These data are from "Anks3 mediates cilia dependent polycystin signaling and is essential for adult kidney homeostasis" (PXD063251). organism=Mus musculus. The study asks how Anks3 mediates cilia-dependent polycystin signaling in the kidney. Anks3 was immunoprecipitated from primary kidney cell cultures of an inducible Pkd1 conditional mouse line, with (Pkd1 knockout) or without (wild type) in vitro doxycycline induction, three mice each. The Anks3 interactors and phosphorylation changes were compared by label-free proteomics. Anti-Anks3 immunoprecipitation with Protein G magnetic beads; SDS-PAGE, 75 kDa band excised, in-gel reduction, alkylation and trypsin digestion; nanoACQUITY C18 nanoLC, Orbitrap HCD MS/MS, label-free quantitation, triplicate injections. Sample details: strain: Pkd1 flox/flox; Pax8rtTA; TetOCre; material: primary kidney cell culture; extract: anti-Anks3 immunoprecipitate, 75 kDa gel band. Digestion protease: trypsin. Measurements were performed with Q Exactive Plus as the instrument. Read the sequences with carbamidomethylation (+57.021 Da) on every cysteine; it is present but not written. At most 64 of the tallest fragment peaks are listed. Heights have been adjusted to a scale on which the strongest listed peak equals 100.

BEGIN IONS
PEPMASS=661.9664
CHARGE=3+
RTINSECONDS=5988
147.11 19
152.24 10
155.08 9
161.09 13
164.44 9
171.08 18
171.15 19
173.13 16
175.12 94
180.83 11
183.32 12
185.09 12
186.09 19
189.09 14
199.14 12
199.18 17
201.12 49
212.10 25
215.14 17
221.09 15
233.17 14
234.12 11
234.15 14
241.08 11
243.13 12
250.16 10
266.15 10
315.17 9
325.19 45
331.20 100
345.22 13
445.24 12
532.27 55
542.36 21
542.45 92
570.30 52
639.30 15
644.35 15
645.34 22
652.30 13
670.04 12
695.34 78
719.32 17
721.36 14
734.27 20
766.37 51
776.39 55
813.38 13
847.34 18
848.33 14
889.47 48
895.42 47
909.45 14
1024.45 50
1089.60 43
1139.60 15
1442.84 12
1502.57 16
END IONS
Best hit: DLDNM[Oxidation]ELIEEAYSNPSK
Match probability: 0.99
PTMs: oxidation on M5
Formula: C83H130N20O34S
Theoretical neutral mass: 1982.8779 Da
Precursor mass error: -0.3 ppm
Matched intensity: 34%
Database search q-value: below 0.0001
Marked peaks: y1 = 147.11, y2 = 234.15, y3 = 331.20, y4 = 445.24, y5 = 532.27, y6 = 695.34, y7 = 766.37, y8 = 895.42, y9 = 1024.45, b6 = 734.27, b7 = 847.34, a2 = 201.12